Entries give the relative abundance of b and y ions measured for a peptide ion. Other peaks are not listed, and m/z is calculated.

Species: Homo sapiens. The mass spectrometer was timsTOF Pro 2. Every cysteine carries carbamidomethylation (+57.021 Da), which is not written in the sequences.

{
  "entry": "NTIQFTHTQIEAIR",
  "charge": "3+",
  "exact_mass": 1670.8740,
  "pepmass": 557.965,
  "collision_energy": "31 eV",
  "data": [[484.270, 999, "y8++"], [728.899, 993, "y12++"], [729.425, 940, "y6"], [830.473, 730, "y7"], [1068.580, 880, "y9"]]
}

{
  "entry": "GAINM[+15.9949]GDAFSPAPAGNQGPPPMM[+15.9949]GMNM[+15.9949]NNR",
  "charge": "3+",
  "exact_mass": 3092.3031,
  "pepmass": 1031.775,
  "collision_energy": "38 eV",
  "data": [[403.205, 634, "y3"], [550.240, 502, "y4"], [711.293, 693, "y12++"], [746.314, 433, "b8"], [852.345, 465, "y7"], [889.365, 538, "y16++"], [893.382, 524, "b9"], [973.410, 999, "y18++"], [980.414, 607, "b10"], [1426.588, 46, "y27++"]]
}

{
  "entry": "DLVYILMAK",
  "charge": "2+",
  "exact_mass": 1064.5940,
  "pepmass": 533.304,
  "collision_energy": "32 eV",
  "data": [[218.150, 357, "y2"], [229.118, 574, "b2"], [349.190, 999, "y3"], [462.274, 415, "y4"], [575.359, 776, "y5"], [738.422, 696, "y6"], [837.490, 303, "y7"]]
}

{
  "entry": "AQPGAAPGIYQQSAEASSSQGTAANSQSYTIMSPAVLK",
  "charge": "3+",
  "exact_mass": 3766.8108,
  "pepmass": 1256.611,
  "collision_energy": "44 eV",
  "data": [[260.197, 986, "y2"], [297.156, 979, "b3"], [359.265, 702, "y3"], [425.214, 831, "b5"], [496.251, 902, "b6"], [527.355, 780, "y5"], [614.387, 857, "y6"], [650.326, 915, "b8"], [745.428, 767, "y7"], [763.410, 657, "b9"], [858.512, 728, "y8"], [919.969, 934, "y18++"], [926.473, 219, "b10"], [959.559, 515, "y9"], [1054.532, 64, "b11"], [1150.065, 999, "y23++"], [1182.590, 876, "b12"], [1209.655, 515, "y11"], [1469.702, 502, "b15"], [1540.739, 593, "b16"]]
}